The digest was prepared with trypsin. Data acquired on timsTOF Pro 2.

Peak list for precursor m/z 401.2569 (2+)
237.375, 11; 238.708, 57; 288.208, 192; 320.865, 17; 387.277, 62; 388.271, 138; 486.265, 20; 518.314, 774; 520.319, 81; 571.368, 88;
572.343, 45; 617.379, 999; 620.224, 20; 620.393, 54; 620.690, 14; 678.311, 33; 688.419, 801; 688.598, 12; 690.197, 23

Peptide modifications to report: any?
No, none.

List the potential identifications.
LAVMVLR
Match confidence: 99%

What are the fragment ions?
| m/z | ion |
|---|---|
| 288.208 | y2 |
| 387.277 | y3 |
| 518.314 | y4 |
| 617.379 | y5 |
| 688.419 | y6 |